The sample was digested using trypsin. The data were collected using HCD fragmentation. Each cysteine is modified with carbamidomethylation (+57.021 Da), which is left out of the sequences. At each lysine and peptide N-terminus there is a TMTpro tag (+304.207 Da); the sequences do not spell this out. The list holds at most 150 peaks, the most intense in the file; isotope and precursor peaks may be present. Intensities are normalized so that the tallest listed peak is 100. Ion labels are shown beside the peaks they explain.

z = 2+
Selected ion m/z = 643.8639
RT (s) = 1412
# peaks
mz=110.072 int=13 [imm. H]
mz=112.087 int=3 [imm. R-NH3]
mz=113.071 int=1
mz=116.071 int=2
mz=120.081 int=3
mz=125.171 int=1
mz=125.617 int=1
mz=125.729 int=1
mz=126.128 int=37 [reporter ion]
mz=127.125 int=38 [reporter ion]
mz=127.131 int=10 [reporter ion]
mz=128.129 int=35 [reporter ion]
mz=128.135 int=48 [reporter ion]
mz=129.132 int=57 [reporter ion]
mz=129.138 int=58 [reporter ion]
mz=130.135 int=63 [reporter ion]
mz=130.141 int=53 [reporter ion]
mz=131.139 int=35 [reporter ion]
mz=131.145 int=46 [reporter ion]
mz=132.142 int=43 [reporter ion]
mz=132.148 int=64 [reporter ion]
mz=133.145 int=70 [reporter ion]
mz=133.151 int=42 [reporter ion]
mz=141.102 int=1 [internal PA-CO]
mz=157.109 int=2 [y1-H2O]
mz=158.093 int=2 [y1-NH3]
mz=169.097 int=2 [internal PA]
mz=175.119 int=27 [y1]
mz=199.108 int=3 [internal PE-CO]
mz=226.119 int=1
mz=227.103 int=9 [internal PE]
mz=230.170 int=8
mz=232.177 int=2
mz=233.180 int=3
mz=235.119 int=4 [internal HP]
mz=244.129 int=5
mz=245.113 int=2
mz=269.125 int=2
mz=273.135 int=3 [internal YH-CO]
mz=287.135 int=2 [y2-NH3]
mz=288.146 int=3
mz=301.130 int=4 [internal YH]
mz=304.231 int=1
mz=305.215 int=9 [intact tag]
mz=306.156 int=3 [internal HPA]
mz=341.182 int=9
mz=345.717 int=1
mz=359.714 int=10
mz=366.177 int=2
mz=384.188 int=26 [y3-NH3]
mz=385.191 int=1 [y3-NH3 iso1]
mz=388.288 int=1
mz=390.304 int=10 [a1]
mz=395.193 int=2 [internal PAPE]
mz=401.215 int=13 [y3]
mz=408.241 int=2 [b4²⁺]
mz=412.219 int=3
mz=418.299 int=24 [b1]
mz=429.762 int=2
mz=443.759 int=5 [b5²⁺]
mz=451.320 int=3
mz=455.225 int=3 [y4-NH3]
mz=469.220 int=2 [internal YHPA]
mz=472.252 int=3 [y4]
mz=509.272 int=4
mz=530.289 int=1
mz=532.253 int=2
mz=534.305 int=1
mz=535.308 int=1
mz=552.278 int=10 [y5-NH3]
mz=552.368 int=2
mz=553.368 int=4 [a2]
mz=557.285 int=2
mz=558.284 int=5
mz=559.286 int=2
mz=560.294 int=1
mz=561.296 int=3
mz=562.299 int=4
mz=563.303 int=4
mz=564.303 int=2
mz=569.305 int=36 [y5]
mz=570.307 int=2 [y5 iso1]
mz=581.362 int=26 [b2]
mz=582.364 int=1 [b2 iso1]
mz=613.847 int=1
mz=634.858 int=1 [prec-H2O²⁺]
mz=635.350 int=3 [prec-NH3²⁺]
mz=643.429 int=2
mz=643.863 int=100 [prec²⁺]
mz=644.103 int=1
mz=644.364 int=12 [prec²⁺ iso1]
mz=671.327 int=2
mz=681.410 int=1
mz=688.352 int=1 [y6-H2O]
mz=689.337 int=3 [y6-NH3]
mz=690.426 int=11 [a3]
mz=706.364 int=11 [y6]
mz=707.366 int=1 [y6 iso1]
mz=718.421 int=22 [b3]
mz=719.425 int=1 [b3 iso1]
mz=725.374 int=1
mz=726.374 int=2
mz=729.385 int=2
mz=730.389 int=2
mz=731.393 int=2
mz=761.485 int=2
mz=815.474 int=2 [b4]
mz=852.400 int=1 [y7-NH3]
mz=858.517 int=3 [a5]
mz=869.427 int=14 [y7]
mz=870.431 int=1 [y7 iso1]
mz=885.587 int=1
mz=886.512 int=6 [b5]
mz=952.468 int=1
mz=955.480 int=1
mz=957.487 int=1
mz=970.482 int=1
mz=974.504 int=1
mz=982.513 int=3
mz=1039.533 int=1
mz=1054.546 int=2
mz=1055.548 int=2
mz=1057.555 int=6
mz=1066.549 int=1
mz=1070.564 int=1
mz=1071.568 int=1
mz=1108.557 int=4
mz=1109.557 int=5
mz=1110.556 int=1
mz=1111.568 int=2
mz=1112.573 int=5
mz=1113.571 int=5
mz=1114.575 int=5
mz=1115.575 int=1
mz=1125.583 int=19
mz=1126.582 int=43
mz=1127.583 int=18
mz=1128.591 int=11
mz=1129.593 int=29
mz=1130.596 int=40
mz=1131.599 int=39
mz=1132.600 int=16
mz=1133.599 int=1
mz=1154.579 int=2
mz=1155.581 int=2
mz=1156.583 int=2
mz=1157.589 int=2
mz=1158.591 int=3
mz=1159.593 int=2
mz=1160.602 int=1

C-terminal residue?
Arginine, written R.

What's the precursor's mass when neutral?
1285.713 Da, found by subtracting 1.00728 from the m/z and multiplying the difference by 2.

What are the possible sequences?
LYHPAPER
Posterior probability: 99%

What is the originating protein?
UPF0598 protein C8orf82 (C8orf82, Q6P1X6, Homo sapiens), residues 154 to 161.

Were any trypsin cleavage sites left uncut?
None present.

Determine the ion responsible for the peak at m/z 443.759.
The ion b5²⁺ gives the peak at m/z 443.759; it corresponds to the first 5 residues (LYHPA), charge 2+.

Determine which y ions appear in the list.
y1, y3, y4, y5, y6 and y7.